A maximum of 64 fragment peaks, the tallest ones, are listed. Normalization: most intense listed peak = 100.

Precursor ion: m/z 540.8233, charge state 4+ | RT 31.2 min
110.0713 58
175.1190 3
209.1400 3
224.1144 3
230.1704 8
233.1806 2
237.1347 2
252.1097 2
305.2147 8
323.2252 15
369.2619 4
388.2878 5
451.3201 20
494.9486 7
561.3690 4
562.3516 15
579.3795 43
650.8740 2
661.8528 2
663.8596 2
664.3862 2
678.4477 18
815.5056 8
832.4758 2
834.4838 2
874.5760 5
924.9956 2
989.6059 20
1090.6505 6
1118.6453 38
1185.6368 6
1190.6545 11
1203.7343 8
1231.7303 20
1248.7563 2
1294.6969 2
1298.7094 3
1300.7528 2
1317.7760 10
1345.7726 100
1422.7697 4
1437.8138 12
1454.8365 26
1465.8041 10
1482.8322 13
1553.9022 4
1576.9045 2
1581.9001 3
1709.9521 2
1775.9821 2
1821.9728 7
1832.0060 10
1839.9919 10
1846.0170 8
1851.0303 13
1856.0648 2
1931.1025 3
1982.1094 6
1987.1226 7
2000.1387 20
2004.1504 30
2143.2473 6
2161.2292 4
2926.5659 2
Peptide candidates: {"[TMTpro]-K[TMTpro]HDEINHVQK[TMTpro]": "99%"}
Theoretical neutral mass: 2159.2633 Da
Error: +0.4 ppm
Explained intensity: 68%
Cleavages seen: 9 of 9
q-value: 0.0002
Order not shown by the fragments: none
Annotation: [(451.3201, "y1"), (579.3795, "y2"), (678.4477, "y3"), (815.5056, "y4"), (369.2619, "b1(2+)"), (874.5760, "b2"), (989.6059, "b3"), (1118.6453, "b4"), (1231.7303, "b5"), (1345.7726, "b6"), (1482.8322, "b7"), (494.9486, "b7(3+)"), (1581.9001, "b8"), (1709.9521, "b9"), (561.3690, "y2-H2O"), (562.3516, "y2-NH3"), (664.3862, "b6-H2O(2+)"), (1465.8041, "b7-NH3"), (1090.6505, "a4"), (1203.7343, "a5"), (1317.7760, "a6"), (1454.8365, "a7"), (1553.9022, "a8"), (209.1400, "internal HV-CO"), (224.1144, "internal NH-CO"), (237.1347, "internal HV"), (252.1097, "internal NH"), (110.0713, "immonium H"), (305.2147, "cleaved tag")]

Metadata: Organism(s): Rattus norvegicus. Enzymatic digestion was performed using trypsin. Acquisition was done on Q Exactive HF.